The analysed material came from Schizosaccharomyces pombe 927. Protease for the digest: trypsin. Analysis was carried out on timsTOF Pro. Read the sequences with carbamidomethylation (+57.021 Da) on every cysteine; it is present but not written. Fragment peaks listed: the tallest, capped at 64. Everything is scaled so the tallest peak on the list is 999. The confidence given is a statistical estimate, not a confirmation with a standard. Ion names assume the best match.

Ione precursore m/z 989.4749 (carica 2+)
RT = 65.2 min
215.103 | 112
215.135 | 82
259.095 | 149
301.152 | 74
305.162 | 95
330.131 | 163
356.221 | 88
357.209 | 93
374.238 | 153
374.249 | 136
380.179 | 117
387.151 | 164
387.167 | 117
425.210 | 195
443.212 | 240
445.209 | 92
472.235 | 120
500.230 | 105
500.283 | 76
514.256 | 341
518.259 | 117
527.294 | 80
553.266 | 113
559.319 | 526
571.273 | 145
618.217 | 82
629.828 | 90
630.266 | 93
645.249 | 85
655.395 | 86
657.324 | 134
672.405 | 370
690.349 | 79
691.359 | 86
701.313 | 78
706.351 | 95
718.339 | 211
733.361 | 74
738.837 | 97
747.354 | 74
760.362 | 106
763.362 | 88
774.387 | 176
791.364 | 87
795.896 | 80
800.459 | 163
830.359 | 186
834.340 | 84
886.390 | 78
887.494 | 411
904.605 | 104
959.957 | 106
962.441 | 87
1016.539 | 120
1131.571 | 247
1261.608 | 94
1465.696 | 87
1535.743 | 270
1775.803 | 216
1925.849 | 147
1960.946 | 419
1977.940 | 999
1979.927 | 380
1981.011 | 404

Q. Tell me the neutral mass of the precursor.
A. 1976.935 Da, from (m/z − 1.00728) × 2.

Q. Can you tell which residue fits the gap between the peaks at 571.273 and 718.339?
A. It works out to 147.066, which fits phenylalanine (F) (residue mass 147.068).

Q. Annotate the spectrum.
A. [(374.238, "y3"), (559.319, "y5"), (672.405, "y6"), (800.459, "y7"), (887.494, "y8"), (1016.539, "y9"), (1131.571, "y10"), (1535.743, "y14"), (443.212, "b4"), (514.256, "b5"), (571.273, "b6"), (718.339, "b7"), (357.209, "y3-17"), (1775.803, "y16-18"), (425.210, "b4-18"), (553.266, "b6-18"), (690.349, "a7"), (1977.940, "precursor"), (330.131, "int(EEA)"), (387.151, "int(EEAG)")]

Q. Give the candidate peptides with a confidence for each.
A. ALEEAGFEDESQLNAQVK (confidence 0.99)

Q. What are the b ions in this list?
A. b4, b5, b6 and b7.